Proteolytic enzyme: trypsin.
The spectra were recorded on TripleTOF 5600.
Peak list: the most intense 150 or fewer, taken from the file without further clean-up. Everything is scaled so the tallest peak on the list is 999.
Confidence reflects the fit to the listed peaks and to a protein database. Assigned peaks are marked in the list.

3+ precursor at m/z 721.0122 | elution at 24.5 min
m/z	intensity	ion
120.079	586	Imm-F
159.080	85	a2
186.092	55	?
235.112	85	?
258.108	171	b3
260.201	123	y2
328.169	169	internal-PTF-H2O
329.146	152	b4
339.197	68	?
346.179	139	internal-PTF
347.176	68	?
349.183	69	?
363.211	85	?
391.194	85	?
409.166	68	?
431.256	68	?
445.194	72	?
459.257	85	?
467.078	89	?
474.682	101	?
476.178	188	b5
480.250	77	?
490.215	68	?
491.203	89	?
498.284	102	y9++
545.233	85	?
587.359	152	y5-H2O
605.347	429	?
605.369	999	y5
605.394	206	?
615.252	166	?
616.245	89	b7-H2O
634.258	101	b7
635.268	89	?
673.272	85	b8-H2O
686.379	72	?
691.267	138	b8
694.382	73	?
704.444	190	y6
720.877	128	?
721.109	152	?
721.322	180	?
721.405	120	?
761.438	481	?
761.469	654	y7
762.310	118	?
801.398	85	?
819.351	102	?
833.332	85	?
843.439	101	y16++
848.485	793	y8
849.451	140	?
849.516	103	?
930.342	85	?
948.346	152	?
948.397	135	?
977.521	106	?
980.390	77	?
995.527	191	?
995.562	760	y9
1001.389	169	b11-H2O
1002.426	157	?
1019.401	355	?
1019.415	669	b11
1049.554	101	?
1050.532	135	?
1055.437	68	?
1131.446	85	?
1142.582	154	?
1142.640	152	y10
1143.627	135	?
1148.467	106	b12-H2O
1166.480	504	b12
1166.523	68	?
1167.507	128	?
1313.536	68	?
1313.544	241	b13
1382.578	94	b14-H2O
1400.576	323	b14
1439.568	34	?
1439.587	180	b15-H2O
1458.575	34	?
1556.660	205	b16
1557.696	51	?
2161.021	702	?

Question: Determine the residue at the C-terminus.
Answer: The residue is lysine (K).

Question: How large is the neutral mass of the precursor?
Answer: 2160.015 Da, where the mass equals 3 times (m/z − 1.00728).

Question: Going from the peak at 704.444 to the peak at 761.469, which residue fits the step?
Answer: Subtraction gives 57.025, which matches the residue mass of glycine (G) (57.021).

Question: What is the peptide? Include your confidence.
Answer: DAAAM(+15.99)GTGQEAFFSGVPTFIK (almost certain)